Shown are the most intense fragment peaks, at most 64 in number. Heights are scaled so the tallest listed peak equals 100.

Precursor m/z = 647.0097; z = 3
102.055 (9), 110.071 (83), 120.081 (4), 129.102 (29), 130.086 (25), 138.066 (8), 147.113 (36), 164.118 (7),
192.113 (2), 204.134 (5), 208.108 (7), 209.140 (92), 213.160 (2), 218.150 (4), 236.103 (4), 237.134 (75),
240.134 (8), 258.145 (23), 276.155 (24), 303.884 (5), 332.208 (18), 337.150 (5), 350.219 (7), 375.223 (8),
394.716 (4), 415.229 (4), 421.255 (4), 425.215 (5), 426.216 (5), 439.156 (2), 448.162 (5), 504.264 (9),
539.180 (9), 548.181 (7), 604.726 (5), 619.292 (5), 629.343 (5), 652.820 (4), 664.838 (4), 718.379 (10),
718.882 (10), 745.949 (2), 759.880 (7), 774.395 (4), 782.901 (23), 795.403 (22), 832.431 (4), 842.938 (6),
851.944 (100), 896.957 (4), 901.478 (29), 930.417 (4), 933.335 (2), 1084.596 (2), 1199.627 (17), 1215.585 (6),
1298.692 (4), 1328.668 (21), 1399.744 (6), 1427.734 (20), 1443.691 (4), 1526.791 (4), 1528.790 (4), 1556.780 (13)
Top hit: HVLATLGERLTEDEVEK - 99%
Monoisotopic mass: 1938.0058 Da; Mass error: +0.7 ppm; Bond coverage: 10 of 16; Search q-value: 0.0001; From protein: Myosin light chain 3 (MYL3, P08590); Location: 155-171; Taxon: Homo sapiens; Measured neutral mass: 1938.007 Da; Order not shown by the fragments: T5-L6, G7-E12
Peak labels: {"102.055": "immonium E", "110.071": "immonium H", "129.102": "y1-H2O", "130.086": "y1-NH3", "147.113": "y1", "209.140": "a2", "213.160": "int VL", "237.134": "b2", "258.145": "y2-H2O", "276.155": "y2", "332.208": "b3-H2O", "350.219": "b3", "375.223": "y3", "421.255": "b4", "504.264": "y4", "619.292": "y5", "652.820": "y11++", "718.379": "b13++", "718.882": "b13++ iso1", "759.880": "y13++", "774.395": "b14-NH3++", "782.901": "b14++", "795.403": "y14++", "832.431": "b15++", "842.938": "y15-H2O++", "851.944": "y15++", "896.957": "b16++", "901.478": "y16++"}

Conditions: organism=Homo sapiens. Sample conditions: material: right atrium biopsy; clinical group: mitral valve regurgitation; fraction: 6. The protein sample was treated with trypsin for digestion. Acquired on Q Exactive with HCD.